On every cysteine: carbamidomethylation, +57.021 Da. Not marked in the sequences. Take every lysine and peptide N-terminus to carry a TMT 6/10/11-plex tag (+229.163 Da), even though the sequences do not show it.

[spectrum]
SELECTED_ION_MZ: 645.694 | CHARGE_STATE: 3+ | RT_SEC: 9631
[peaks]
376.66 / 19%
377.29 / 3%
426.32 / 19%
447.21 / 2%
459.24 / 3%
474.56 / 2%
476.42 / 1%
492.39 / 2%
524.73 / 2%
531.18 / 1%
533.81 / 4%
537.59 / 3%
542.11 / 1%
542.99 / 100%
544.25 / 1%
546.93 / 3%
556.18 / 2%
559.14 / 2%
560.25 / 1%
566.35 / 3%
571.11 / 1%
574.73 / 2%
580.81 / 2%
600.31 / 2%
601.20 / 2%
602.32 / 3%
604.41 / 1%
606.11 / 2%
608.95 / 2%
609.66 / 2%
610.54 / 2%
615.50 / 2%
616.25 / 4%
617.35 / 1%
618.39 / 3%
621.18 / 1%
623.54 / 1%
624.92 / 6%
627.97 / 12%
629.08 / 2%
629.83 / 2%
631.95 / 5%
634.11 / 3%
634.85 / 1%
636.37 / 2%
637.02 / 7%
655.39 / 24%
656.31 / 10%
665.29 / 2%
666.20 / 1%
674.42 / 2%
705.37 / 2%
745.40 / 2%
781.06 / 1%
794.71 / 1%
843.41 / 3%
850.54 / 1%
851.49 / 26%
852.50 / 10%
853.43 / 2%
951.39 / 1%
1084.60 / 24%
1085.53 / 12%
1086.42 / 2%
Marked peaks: 376.66 is b6++, 426.32 is b7++, 459.24 is b3, 533.81 is y10-H2O++, 542.99 is y10++, 546.93 is b10++, 556.18 is b4, 631.95 is y12-H2O++, 655.39 is b5, 656.31 is b5 isotope, 843.41 is y7, 851.49 is b7, 852.50 is b7 isotope, 1084.60 is y10, 1085.53 is y10 isotope
Proposed sequence: ASAPVPVPSGPSEELLR
Est. probability: 0.90
Modifications: only the fixed ones; Molecular formula: C83[13C]4H144N21[15N]O27; Calculated monoisotopic mass: 1934.0676 Da; Bond coverage: 6 of 16; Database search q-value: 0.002; Measured neutral mass: 1934.060 Da; Order taken from the database: A1-A3, P8-G10, P11-R17

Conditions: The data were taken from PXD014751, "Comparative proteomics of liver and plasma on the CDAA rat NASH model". The origin of the sample is Rattus norvegicus. Experimental condition: strain: Han Wistar (RjHan:WI); time: 12 weeks on diet; diet: CDAA and CSAA animals mixed in one TMT plex. Proteolysis: trypsin. Precursors were fragmented using CID; instrument: Orbitrap Fusion Lumos. Expect fragment mass errors of up to 0.5 m/z.